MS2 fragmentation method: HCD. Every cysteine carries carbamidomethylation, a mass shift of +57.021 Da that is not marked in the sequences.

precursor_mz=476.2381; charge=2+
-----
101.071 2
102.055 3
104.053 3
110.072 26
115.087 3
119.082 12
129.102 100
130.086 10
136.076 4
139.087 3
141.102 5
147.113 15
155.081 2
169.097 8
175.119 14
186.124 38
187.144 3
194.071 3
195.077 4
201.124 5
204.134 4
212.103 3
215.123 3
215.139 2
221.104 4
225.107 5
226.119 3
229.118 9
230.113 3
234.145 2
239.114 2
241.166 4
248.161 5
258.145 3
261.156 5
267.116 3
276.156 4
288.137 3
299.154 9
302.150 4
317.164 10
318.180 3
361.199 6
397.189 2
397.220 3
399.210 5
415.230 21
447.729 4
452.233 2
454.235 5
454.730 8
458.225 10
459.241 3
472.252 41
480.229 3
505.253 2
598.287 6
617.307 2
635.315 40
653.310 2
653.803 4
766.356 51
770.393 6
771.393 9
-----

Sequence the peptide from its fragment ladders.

The precursor sits at m/z 476.2381 with charge 2+, so the neutral mass is 950.462 Da.

y ladder (C-terminus first), start = water + proton (19.018):
y1 147.113: +128.095 = K
y2 204.134: +57.021 = G
y3 261.156: +57.022 = G
y4 318.180: +57.024 = G
y5 415.230: +97.050 = P
y6 472.252: +57.022 = G
y7 635.315: +163.063 = Y
y8 766.356: +131.041 = M
Final y -> MH+: 185.11 = tentatively G + K, order unknown

b series, N-terminal residue first, counted from a proton (1.007):
b2 186.124: +185.117 = tentatively G + K, order unknown
b3 317.164: +131.040 = M
b4 480.229: +163.065 = Y

From these steps alone: [185.117]MYGPGGGK.

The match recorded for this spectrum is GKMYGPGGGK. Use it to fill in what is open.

- GK: calculated 185.116, observed 185.117
Its calculated mass is 950.464 Da, and the precursor gives 950.462.

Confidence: confident, 99%
Fragment annotation: 147.113 y1 +K; 204.134 y2 +G; 261.156 y3 +G; 318.180 y4 +G; 415.230 y5 +P; 472.252 y6 +G; 635.315 y7 +Y; 766.356 y8 +M; 447.729 y9(2+) +K; 186.124 b2 +GK; 317.164 b3 +M; 480.229 b4 +Y; 129.102 y1-H2O; 130.086 y1-NH3; 169.097 b2-NH3; 299.154 b3-H2O; 452.233 a4; 155.081 internal GP; 212.103 internal GPG; 104.053 immonium M; 136.076 immonium Y